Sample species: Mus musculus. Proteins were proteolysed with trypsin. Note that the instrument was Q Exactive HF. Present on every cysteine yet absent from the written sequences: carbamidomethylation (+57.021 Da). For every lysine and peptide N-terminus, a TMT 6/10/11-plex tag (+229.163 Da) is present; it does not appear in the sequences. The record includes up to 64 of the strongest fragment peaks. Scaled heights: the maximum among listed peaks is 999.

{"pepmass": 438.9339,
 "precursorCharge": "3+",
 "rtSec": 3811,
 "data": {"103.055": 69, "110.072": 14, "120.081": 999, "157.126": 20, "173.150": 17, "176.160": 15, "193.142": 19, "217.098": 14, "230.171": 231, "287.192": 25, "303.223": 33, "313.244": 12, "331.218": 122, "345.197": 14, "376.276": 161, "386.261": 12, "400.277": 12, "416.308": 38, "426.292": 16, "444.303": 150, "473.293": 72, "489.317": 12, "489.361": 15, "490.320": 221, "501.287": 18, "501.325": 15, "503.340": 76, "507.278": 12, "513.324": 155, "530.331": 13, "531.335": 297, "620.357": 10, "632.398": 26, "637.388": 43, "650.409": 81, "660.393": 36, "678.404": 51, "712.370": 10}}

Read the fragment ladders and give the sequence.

The precursor at m/z 438.9339, charge 3+, has a neutral mass of 1313.780 Da.

The y ladder begins at 19.018 (water plus a proton) and is read from the C-terminus:
y1 376.276: +357.258 = K(+229.16)
y2 490.320: +114.044 = N
y3 637.388: +147.068 = F
The whole peptide (MH+) lies 677.40 above the last y ion, matching an unread stretch

b ions: N-terminus first, starting mass one proton (1.007):
b1 331.218: +330.211 = T with the terminal +229.16
b2 444.303: +113.085 = L/I
b3 531.335: +87.032 = S
b4 678.404: +147.069 = F
Beyond the last b ion, up to the whole peptide (MH+, less water): 618.37 = an unread stretch

The peptide TLSFFNK is the match, with a theoretical mass of 1313.775 Da. Note that the steps do not separate L from I.

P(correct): 98%
Assigned peaks: 376.276 [y1], 490.320 [y2], 637.388 [y3], 331.218 [b1], 444.303 [b2], 531.335 [b3], 678.404 [b4], 473.293 [y2-NH3], 620.357 [y3-NH3], 426.292 [b2-H2O], 513.324 [b3-H2O], 660.393 [b4-H2O], 303.223 [a1], 416.308 [a2], 503.340 [a3], 650.409 [a4], 120.081 [imm(F)], 230.171 [cleaved tag]